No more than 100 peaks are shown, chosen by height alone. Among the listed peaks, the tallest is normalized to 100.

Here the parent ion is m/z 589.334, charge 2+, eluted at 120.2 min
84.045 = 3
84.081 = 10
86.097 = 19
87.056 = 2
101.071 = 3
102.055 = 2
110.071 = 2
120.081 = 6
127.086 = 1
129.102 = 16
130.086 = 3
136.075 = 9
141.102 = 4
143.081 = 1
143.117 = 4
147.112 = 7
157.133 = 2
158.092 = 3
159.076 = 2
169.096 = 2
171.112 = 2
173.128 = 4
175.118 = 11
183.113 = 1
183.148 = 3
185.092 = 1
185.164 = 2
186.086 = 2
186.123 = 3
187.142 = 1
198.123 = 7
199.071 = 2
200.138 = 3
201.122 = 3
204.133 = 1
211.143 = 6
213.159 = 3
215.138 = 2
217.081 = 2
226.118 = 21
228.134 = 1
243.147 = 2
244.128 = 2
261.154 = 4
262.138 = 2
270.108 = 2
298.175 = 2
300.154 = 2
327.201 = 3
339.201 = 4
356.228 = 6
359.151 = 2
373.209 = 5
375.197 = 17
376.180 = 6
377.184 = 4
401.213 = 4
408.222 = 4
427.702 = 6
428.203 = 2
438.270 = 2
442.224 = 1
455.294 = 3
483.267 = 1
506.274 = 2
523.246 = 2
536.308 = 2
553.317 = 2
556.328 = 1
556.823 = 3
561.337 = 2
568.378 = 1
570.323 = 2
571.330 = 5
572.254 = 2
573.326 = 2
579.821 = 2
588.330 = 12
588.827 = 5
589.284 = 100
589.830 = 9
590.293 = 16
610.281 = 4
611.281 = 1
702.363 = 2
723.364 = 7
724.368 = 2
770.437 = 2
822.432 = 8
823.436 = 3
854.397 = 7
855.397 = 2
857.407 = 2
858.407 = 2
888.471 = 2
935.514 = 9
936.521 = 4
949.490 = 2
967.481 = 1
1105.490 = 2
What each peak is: 147.112 y1 +K; 261.154 y2 +N; 408.222 y3 +F; 523.246 y4 +D; 610.281 y5 +S; 723.364 y6 +L; 822.432 y7 +V; 935.514 y8 +L; 243.147 b2 +(+57.02)-GK; 356.228 b3 +L; 455.294 b4 +V; 568.378 b5 +L; 770.437 b7 +SD; 129.102 y1-H2O; 130.086 y1-NH3; 244.128 y2-NH3; 226.118 b2-NH3; 339.201 b3-NH3; 438.270 b4-NH3; 87.056 a1; 84.081 imm. K-NH3; 86.097 imm. L/I; 120.081 imm. F; 611.281 y5 M+1; 724.368 y6 M+1; 823.436 y7 M+1; 936.521 y8 M+1
Assignment: (+57.02)-GKLVLSDFNK (prob. 0.55) or GK(+57.02)LVLSDFNK (prob. 0.15)
The site of the modification is ambiguous.

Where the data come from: The digest was prepared with trypsin. Note that the data were acquired on Q Exactive with HCD fragmentation.